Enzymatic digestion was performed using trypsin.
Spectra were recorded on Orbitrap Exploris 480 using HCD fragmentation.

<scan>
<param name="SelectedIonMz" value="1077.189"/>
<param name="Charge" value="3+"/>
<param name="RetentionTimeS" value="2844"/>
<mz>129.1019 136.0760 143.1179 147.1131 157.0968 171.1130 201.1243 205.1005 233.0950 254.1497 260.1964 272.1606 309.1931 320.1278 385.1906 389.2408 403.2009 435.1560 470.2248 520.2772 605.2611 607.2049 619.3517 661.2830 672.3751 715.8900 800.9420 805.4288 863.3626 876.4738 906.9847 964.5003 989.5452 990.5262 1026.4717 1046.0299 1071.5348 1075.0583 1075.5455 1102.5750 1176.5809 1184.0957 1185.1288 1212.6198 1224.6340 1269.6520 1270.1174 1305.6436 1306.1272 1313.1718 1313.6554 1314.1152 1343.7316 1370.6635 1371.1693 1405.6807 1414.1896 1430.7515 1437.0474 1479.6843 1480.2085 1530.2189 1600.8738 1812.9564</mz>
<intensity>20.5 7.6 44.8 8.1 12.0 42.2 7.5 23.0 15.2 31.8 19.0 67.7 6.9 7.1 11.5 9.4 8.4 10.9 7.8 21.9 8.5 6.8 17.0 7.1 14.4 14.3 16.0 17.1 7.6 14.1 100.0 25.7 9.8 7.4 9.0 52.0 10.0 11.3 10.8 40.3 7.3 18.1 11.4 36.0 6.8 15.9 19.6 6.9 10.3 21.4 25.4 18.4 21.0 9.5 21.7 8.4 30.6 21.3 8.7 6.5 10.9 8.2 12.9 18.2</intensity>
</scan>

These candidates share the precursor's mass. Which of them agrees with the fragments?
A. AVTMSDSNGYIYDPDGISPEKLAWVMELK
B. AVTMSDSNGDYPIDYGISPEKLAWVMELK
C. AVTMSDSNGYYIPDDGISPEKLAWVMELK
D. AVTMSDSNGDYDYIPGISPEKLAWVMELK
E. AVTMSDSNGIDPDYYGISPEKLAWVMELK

AVTMSDSNGYIYDPDGISPEKLAWVMELK, labeled A. Match counts for b and y ions: 33 for A, 28 for B, 30 for C, 28 for D and 28 for E.

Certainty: 99%
Interpreted peaks:
ion	m/z
y1	147.1131
y2	260.1964
y3	389.2408
y4	520.2772
y5	619.3517
y6	805.4288
y7	876.4738
y8	989.5452
y11	1343.7316
y11 2+	672.3751
y12	1430.7515
y12 2+	715.8900
y14	1600.8738
y14 2+	800.9420
y16	1812.9564
y16 2+	906.9847
y17 2+	964.5003
y18 2+	1046.0299
y19 2+	1102.5750
y20 2+	1184.0957
y21 2+	1212.6198
y22 2+	1269.6520
y23 2+	1313.1718
y24 2+	1370.6635
y25 2+	1414.1896
y26 2+	1479.6843
y27 2+	1530.2189
b2	171.1130
b3	272.1606
b4	403.2009
b6	605.2611
b9	863.3626
b24 2+	1306.1272
y1-H2O	129.1019
y25-NH3 2+	1405.6807
b3-H2O	254.1497
b4-H2O	385.1906
a2	143.1179
VT internal	201.1243
TM-CO internal	205.1005
TM internal	233.0950
TMS internal	320.1278
TMSD internal	435.1560
PDGIS internal	470.2248
imm(Y)	136.0760
y24 2+ 13C	1371.1693